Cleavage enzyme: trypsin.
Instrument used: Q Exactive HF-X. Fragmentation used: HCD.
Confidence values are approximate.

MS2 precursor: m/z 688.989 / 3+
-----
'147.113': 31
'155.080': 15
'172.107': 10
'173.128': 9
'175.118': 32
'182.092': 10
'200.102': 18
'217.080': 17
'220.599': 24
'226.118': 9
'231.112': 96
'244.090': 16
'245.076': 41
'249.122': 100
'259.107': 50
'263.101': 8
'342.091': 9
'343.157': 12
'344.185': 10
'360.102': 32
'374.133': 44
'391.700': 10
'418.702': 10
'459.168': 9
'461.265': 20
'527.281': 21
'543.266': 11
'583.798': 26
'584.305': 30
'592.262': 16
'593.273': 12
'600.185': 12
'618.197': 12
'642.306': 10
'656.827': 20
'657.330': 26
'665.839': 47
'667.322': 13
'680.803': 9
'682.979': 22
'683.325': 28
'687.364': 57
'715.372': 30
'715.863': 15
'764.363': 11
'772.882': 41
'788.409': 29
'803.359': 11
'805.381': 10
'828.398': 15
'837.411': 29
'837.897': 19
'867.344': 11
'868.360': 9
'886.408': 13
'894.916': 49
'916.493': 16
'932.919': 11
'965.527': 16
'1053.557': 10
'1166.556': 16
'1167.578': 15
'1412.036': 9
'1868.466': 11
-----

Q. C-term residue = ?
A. Lysine, written K.

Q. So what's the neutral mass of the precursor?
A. The neutral mass is 2063.945 Da, from (m/z − 1.00728) × 3.

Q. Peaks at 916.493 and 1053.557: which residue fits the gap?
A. The peaks are 137.064 apart, matching histidine (H) with residue mass 137.059.

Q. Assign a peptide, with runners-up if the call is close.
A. EFDEDVYNHKTPESNIK
ID confidence: near certain

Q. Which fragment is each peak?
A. y(1) (147.113), y(4) (461.265), y(6) (687.364), y(6)^2 (344.185), y(7) (788.409), y(8) (916.493), y(9) (1053.557), y(9)^2 (527.281), y(10)^2 (584.305), y(11)^2 (665.839), y(12)^2 (715.372), y(13)^2 (772.882), y(14)^2 (837.411), y(15)^2 (894.916), y(11)-H2O^2 (656.827), y(11)-NH3^2 (657.330), y(13)-NH3^2 (764.363), y(14)-H2O^2 (828.398), y(15)-NH3^2 (886.408), b(2)-H2O (259.107), b(3)-H2O (374.133), b(5)-H2O (618.197), b(11)-H2O^2 (680.803), a(2) (249.122), p-H2O^3 (682.979), int. ES (217.080), int. DE (245.076), int. FD (263.101), int. DED-H2O (342.091), int. DED (360.102), int. DEDV (459.168), int. YNHK (543.266)

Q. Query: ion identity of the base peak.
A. The peak at m/z 249.122 comes from a(2), that is, the first 2 residues (EF), charge 1+, minus CO.

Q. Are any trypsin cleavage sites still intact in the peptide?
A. n = 1; after K10.